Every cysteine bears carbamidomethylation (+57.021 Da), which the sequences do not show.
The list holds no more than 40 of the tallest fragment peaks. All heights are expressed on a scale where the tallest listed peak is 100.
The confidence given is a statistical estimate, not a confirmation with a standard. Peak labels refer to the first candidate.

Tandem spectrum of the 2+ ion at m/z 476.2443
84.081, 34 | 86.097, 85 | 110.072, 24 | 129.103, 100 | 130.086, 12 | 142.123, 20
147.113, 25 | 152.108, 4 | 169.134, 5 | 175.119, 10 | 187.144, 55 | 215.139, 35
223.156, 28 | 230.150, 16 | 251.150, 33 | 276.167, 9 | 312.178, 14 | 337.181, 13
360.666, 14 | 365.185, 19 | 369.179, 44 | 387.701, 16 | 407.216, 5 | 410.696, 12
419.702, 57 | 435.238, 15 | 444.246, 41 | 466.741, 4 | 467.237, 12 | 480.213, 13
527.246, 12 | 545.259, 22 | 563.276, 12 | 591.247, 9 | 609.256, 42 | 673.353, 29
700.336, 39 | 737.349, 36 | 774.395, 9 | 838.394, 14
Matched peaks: y(1) +K at 147.113, y(3) +AM[+15.9949] at 365.185, y(4) +D at 480.213, y(5) +E at 609.256, y(6) +K at 737.349, y(6)++ at 369.179, y(7) +T at 838.394, y(7)++ at 419.702, b(2) +LT at 215.139, y(1)-H2O at 129.103, y(1)-NH3 at 130.086, y(2)-CH4SO at 230.150, y(5)-CH4SO at 545.259, y(5)-H2O at 591.247, y(6)-CH4SO at 673.353, y(6)-CH4SO++ at 337.181, y(6)-NH3++ at 360.666, y(7)-CH4SO at 774.395, y(7)-CH4SO++ at 387.701, y(7)-H2O++ at 410.696, a(2) at 187.144, precursor-CH4SO++ at 444.246, precursor-H2O++ at 467.237, Imm-K-NH3 at 84.081, Imm-L/I at 86.097
Rank 1: LTKEDAM[+15.9949]K
Confidence in the match: 99%
Close rivals: none in contention
PTMs: oxidation on M7; Monoisotopic mass: 950.4743 Da; Precursor error: -0.2 ppm; Cleavages seen: 6 of 7; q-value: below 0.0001; From protein: 60S ribosomal protein L11 (100123320, A0A7M7G8J5); Species: Nasonia vitripennis; Measured neutral mass: 950.474 Da

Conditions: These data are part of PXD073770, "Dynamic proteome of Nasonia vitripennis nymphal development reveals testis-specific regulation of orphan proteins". The sample comes from Nasonia vitripennis. Digestion enzyme: trypsin. The mass spectrometer used for acquisition was Q Exactive HF.